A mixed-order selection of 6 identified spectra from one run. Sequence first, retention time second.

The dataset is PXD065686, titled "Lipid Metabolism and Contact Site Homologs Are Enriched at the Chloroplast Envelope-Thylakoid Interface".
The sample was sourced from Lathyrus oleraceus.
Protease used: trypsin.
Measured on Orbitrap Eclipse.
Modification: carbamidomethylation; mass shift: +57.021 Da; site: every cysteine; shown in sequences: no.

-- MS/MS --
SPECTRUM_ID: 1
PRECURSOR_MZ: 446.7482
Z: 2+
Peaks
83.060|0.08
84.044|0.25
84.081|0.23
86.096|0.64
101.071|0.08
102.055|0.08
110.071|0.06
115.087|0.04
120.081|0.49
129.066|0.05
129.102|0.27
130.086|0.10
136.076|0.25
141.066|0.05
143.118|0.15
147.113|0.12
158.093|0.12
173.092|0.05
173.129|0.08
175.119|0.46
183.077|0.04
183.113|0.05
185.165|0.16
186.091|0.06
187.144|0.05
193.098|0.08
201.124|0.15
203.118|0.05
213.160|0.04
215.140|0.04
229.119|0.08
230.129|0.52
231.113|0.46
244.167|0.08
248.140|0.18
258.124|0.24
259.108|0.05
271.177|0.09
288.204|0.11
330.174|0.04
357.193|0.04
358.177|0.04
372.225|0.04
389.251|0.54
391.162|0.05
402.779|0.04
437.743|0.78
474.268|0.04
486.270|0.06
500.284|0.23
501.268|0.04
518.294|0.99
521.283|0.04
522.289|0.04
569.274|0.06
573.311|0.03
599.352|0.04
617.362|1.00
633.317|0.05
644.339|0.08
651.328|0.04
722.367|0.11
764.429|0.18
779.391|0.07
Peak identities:
m/z 175.119: y1 +R
m/z 288.204: y2 +L
m/z 389.251: y3 +T
m/z 518.294: y4 +E
m/z 617.362: y5 +V
m/z 764.429: y6 +F
m/z 158.093: y1-NH3
m/z 271.177: y2-NH3
m/z 372.225: y3-NH3
m/z 500.284: y4-H2O
m/z 501.268: y4-NH3
m/z 599.352: y5-H2O
m/z 258.124: b2-H2O
m/z 259.108: b2-NH3
m/z 357.193: b3-H2O
m/z 358.177: b3-NH3
m/z 101.071: a1
m/z 248.140: a2
m/z 437.743: prec-H2O++
m/z 187.144: internal TL-CO
m/z 201.124: internal VE-CO
m/z 215.140: internal TL
m/z 229.119: internal VE
m/z 84.044: imm(E-H2O)
m/z 86.096: imm(L/I)
m/z 102.055: imm(E)
m/z 120.081: imm(F)
Putative peptide: QFVETLR
Confidence: 99%
tR = 36.3 min

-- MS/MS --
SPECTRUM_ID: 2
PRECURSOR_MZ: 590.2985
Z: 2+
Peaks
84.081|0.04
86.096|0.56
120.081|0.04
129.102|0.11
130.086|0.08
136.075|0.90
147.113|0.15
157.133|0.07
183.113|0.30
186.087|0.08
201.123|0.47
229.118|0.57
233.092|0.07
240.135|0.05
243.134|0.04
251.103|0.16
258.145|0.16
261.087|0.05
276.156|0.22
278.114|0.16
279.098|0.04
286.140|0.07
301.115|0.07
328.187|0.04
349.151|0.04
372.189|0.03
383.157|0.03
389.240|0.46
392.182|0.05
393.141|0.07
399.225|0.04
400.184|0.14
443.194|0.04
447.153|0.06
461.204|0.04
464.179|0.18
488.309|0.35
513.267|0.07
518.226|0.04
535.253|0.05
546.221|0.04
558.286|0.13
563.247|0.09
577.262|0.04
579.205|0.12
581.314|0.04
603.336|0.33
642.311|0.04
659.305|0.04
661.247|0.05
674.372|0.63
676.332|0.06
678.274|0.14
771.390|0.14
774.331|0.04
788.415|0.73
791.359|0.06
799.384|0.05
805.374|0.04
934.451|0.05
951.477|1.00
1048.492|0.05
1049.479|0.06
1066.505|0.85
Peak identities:
m/z 147.113: y1 +K
m/z 276.156: y2 +E
m/z 389.240: y3 +L
m/z 488.309: y4 +V
m/z 603.336: y5 +D
m/z 674.372: y6 +A
m/z 788.415: y7 +N
m/z 951.477: y8 +Y
m/z 1066.505: y9 +D
m/z 229.118: b2 +ID
m/z 392.182: b3 +Y
m/z 577.262: b5 +NA
m/z 791.359: b7 +DV
m/z 129.102: y1-H2O
m/z 130.086: y1-NH3
m/z 258.145: y2-H2O
m/z 771.390: y7-NH3
m/z 934.451: y8-NH3
m/z 1048.492: y9-H2O
m/z 1049.479: y9-NH3
m/z 774.331: b7-NH3
m/z 201.123: a2
m/z 186.087: internal NA
m/z 243.134: internal LE
m/z 251.103: internal DY-CO
m/z 278.114: internal YN
m/z 279.098: internal DY
m/z 286.140: internal ADV
m/z 301.115: internal NAD
m/z 328.187: internal DVL
m/z 349.151: internal YNA
m/z 393.141: internal DYN
m/z 399.225: internal ADVL
m/z 400.184: internal NADV
m/z 464.179: internal DYNA
m/z 84.081: imm(K-NH3)
m/z 86.096: imm(L/I)
m/z 136.075: imm(Y)
Putative peptide: IDYNADVLEK
Confidence: 99%
tR = 51.8 min

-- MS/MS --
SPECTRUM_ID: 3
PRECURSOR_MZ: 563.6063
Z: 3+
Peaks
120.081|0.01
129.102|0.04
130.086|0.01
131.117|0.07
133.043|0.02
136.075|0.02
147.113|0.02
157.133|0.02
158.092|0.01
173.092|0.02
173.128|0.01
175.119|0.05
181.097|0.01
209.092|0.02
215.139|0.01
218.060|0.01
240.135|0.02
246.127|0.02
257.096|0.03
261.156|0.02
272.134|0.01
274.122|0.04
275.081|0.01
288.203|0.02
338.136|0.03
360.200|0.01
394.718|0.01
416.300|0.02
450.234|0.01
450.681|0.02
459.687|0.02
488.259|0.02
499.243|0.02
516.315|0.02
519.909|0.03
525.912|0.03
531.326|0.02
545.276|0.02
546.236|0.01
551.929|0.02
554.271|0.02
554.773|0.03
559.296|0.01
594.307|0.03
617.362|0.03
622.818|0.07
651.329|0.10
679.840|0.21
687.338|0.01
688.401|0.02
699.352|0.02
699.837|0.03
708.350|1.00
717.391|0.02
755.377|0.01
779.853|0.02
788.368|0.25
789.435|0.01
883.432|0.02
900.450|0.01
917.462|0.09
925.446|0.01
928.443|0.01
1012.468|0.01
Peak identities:
m/z 175.119: y1 +R
m/z 360.200: y4 +AGG
m/z 488.259: y5 +Q
m/z 559.296: y6 +A
m/z 917.462: y9 +PNF
m/z 594.307: y12++ +GGR
m/z 622.818: y13++ +G
m/z 651.329: y14++ +G
m/z 679.840: y15++ +G
m/z 708.350: y16++ +G
m/z 788.368: y17++ +C
m/z 525.912: y17+++
m/z 274.122: b2 +LC
m/z 158.092: y1-NH3
m/z 272.134: y3-NH3
m/z 699.837: y16-NH3++
m/z 779.853: y17-NH3++
m/z 246.127: a2
m/z 218.060: internal CG
m/z 275.081: internal CGG
m/z 120.081: imm(F)
m/z 133.043: imm(C(cam))
Putative peptide: LCGGGGGGRPNFAQAGGR
Confidence: 99%
tR = 21.6 min

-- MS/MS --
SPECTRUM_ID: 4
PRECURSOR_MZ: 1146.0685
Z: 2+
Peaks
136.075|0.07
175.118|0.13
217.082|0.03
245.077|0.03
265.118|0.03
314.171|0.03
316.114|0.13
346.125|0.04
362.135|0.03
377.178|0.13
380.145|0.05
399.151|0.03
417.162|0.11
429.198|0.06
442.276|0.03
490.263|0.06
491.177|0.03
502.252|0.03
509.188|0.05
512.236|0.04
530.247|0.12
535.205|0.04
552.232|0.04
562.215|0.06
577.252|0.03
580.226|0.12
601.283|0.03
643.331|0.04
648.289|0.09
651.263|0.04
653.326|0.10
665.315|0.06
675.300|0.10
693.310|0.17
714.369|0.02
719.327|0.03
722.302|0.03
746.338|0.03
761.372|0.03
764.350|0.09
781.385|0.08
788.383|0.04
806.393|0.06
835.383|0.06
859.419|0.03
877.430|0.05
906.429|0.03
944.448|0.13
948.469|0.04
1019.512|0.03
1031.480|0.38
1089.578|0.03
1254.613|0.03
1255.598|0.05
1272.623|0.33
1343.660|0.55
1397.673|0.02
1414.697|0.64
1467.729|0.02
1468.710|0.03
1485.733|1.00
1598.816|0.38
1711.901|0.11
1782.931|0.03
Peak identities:
m/z 175.118: y1 +R
m/z 377.178: y3 +SD
m/z 490.263: y4 +I
m/z 653.326: y5 +Y
m/z 781.385: y6 +Q
m/z 944.448: y7 +Y
m/z 1031.480: y8 +S
m/z 1272.623: y10 +QL
m/z 1343.660: y11 +A
m/z 1414.697: y12 +A
m/z 1485.733: y13 +A
m/z 1598.816: y14 +I
m/z 1711.901: y15 +L
m/z 1782.931: y16 +A
m/z 265.118: b2 +YT
m/z 380.145: b3 +D
m/z 509.188: b4 +E
m/z 580.226: b5 +A
m/z 693.310: b6 +L
m/z 806.393: b7 +I
m/z 877.430: b8 +A
m/z 948.469: b9 +A
m/z 1019.512: b10 +A
m/z 1254.613: y10-H2O
m/z 1255.598: y10-NH3
m/z 1397.673: y12-NH3
m/z 1467.729: y13-H2O
m/z 1468.710: y13-NH3
m/z 362.135: b3-H2O
m/z 491.177: b4-H2O
m/z 562.215: b5-H2O
m/z 675.300: b6-H2O
m/z 788.383: b7-H2O
m/z 859.419: b8-H2O
m/z 552.232: a5
m/z 665.315: a6
m/z 217.082: internal TD
m/z 245.077: internal DE
m/z 314.171: internal EAL
m/z 316.114: internal DEA
m/z 346.125: internal TDE
m/z 417.162: internal TDEA
m/z 429.198: internal DEAL
m/z 136.075: imm(Y)
Putative peptide: YTDEALIAAAQLSYQYISDR
Confidence: 99%
tR = 111.7 min

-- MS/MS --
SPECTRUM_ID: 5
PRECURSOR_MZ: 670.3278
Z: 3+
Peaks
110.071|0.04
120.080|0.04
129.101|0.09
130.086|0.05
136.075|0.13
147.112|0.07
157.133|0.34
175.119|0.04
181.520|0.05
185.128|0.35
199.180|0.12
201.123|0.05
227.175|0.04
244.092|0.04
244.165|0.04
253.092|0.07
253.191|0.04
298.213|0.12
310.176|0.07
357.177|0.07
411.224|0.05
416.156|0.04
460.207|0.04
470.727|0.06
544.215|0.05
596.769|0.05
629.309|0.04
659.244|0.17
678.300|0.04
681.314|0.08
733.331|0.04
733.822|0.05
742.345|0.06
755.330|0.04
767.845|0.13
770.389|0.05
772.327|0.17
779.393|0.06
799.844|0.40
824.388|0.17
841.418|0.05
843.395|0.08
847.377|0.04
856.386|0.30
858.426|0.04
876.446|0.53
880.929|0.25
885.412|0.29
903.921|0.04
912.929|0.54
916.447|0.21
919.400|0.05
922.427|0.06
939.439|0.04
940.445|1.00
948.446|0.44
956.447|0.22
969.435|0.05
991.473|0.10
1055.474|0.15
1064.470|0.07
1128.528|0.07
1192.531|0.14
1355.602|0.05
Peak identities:
m/z 147.112: y1 +K
m/z 310.176: y2 +Y
m/z 411.224: y3 +T
m/z 843.395: y7
m/z 940.445: y8 +P
m/z 470.727: y8++
m/z 1055.474: y9 +D
m/z 1192.531: y10 +H
m/z 596.769: y10++
m/z 1355.602: y11 +Y
m/z 678.300: y11++
m/z 799.844: y13++ +DQ
m/z 856.386: y14++ +I
m/z 912.929: y15++ +L
m/z 948.446: y16++ +A
m/z 185.128: b2 +IA
m/z 298.213: b3 +L
m/z 129.101: y1-H2O
m/z 130.086: y1-NH3
m/z 779.393: y7-CH4SO
m/z 876.446: y8-CH4SO
m/z 922.427: y8-H2O
m/z 991.473: y9-CH4SO
m/z 1128.528: y10-CH4SO
m/z 733.331: y12-H2O++
m/z 733.822: y12-NH3++
m/z 767.845: y13-CH4SO++
m/z 824.388: y14-CH4SO++
m/z 847.377: y14-H2O++
m/z 880.929: y15-CH4SO++
m/z 903.921: y15-H2O++
m/z 916.447: y16-CH4SO++
m/z 939.439: y16-H2O++
m/z 157.133: a2
m/z 199.180: internal LI-CO
m/z 227.175: internal LI
m/z 244.092: internal DQ
m/z 253.092: internal HD
m/z 357.177: internal IDQ
m/z 416.156: internal YHD
m/z 544.215: internal DQYH
m/z 110.071: imm(H)
m/z 136.075: imm(Y)
Putative peptide: IALIDQYHDPPSTM(ox)TYK
Confidence: 99%
tR = 58.0 min

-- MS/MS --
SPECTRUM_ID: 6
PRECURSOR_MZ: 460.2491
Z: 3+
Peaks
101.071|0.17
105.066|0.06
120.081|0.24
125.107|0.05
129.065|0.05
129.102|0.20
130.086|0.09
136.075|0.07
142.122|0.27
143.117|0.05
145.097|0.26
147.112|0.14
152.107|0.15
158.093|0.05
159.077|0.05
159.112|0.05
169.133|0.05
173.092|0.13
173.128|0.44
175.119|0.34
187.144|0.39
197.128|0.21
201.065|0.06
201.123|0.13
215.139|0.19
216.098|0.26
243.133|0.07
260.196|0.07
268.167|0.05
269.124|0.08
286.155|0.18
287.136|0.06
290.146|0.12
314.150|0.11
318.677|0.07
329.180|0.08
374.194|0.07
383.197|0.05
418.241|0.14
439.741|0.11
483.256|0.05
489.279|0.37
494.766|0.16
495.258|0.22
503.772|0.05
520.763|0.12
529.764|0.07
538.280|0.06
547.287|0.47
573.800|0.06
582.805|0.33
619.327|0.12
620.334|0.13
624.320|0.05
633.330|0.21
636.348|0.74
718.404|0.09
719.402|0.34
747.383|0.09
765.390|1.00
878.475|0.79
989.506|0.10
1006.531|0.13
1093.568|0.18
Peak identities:
m/z 175.119: y1 +R
m/z 290.146: y2 +D
m/z 418.241: y3 +K
m/z 489.279: y4 +A
m/z 636.348: y5 +F
m/z 318.677: y5++
m/z 765.390: y6 +E
m/z 383.197: y6++
m/z 878.475: y7 +L
m/z 439.741: y7++
m/z 1006.531: y8 +Q
m/z 503.772: y8++
m/z 1093.568: y9 +S
m/z 547.287: y9++
m/z 582.805: y10++ +A
m/z 633.330: y11++ +T
m/z 215.139: b2 +LT
m/z 158.093: y1-NH3
m/z 619.327: y5-NH3
m/z 747.383: y6-H2O
m/z 374.194: y6-H2O++
m/z 989.506: y8-NH3
m/z 494.766: y8-H2O++
m/z 495.258: y8-NH3++
m/z 538.280: y9-H2O++
m/z 573.800: y10-H2O++
m/z 624.320: y11-H2O++
m/z 197.128: b2-H2O
m/z 268.167: b3-H2O
m/z 483.256: b5-H2O
m/z 187.144: a2
m/z 145.097: internal TA-CO
m/z 159.077: internal AS
m/z 173.092: internal TA
m/z 216.098: internal SQ
m/z 243.133: internal LE
m/z 269.124: internal ASQ-H2O
m/z 287.136: internal ASQ
m/z 329.180: internal SQL
m/z 101.071: imm(Q)
m/z 120.081: imm(F)
Putative peptide: LTASQLEFAKDR
Confidence: 99%
tR = 42.2 min